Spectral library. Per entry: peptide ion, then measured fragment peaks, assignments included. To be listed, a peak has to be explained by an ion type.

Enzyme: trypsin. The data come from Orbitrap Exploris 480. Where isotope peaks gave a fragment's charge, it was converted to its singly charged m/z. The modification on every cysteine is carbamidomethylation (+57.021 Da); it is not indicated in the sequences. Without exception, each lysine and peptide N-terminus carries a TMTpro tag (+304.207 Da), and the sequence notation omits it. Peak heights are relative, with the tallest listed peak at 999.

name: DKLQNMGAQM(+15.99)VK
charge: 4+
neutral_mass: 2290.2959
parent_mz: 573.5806
mass: [200.102, 305.214, 392.245, 420.240, 451.319, 550.386, 633.424, 697.420, 807.468, 852.541, 937.629, 965.625, 1065.689, 1093.682, 1179.732, 1190.703, 1207.725, 1310.770, 1338.766, 1378.762, 1466.823]
relInt: [30, 67, 34, 52, 776, 420, 162, 64, 88, 275, 62, 372, 45, 465, 71, 58, 999, 88, 198, 160, 355]
label: ["int(AQ)", "whole tag", "a1+", "b1+", "y1+", "y2+", "y3-CH4SO+", "y3+", "y4-H2O+", "b2+", "a3+", "b3+", "a4+", "b4+", "a5+", "b5-NH3+", "b5+", "a6+", "b6+", "b7-NH3+", "b8+"]
Confidence: 0.99